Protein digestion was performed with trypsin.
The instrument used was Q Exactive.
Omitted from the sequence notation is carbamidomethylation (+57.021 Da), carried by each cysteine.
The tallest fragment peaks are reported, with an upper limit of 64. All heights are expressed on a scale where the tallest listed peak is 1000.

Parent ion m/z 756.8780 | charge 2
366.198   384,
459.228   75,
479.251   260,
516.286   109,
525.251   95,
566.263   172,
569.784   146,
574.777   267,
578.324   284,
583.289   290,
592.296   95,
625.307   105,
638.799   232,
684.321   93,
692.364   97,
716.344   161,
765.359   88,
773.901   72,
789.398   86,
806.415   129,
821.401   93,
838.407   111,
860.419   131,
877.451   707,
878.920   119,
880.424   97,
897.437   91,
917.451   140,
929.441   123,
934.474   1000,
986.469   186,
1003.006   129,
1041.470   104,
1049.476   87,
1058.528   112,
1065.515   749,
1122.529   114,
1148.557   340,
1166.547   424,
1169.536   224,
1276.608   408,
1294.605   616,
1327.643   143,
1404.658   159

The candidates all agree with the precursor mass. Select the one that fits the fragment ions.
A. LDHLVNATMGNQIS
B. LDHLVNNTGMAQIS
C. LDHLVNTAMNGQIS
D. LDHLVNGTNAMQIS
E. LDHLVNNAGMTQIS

E, peptide LDHLVNNAGMTQIS. Matched b and y ions per candidate: 4 for A, 5 for B, 4 for C, 4 for D and 8 for E.

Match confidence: 0.99
Fragment assignments: b4 479.251, b5 578.324, b6 692.364, b7 806.415, b8 877.451, b9 934.474, b10 1065.515, b11 1166.547, b12 1294.605, b7-NH3 789.398, b8-NH3 860.419, b9-NH3 917.451, b9-NH3^2 459.228, b11-H2O 1148.557, b11-H2O^2 574.777, b12-H2O 1276.608, b12-H2O^2 638.799